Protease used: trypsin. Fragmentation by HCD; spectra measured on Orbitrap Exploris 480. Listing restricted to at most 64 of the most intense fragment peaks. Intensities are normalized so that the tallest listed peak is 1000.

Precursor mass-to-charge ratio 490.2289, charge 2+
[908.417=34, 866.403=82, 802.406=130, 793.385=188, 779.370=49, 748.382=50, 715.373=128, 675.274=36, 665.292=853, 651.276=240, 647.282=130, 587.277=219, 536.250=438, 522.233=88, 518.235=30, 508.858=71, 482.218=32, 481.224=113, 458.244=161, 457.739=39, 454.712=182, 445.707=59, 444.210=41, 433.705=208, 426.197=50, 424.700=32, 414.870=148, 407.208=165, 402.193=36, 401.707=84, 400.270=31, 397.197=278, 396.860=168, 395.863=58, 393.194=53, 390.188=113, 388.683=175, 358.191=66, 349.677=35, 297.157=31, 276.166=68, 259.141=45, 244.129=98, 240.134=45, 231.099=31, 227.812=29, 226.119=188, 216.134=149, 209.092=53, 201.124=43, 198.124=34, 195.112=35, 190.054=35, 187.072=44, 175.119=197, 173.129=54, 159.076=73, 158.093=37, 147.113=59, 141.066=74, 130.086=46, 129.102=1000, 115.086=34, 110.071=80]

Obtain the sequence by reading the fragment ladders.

The neutral mass of the precursor (m/z 490.2289, 2+) is 978.443 Da.

y ladder, read from the C-terminal end, beginning with water plus a proton (19.018):
y1 175.119: +156.101 = R
y2 276.166: +101.047 = T
y3 407.208: +131.042 = M
y4 536.250: +129.042 = E
y5 665.292: +129.042 = E
y6 793.385: +128.093 = K
y7 908.417: +115.032 = D
Last y ion to MH+: 71.03 = A

b series from the N-terminal end, starting value H+ (1.007):
b? 187.072: +186.065 = a gap that fits W, or A + D, or E + G (order open)
b? 444.210: +257.138 = a gap that fits E + K, or R + T (order open)

Sequence matched: ADKEEMTR (theoretical mass 978.444 Da).

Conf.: very strong
Identified fragments: [(158.09, "y(1)-NH3"), (159.08, "a(2)"), (175.12, "y(1)"), (187.07, "b(2)"), (216.13, "internal DK-CO"), (244.13, "internal DK"), (259.14, "y(2)-NH3"), (276.17, "y(2)"), (297.16, "b(3)-H2O"), (388.68, "y(6)-NH3²⁺"), (397.20, "y(6)²⁺"), (407.21, "y(3)"), (426.20, "b(4)-H2O"), (444.21, "b(4)"), (445.71, "y(7)-H2O²⁺"), (454.71, "y(7)²⁺"), (481.22, "precursor-H2O²⁺"), (518.24, "y(4)-H2O"), (536.25, "y(4)"), (647.28, "y(5)-H2O"), (665.29, "y(5)"), (793.39, "y(6)"), (908.42, "y(7)")]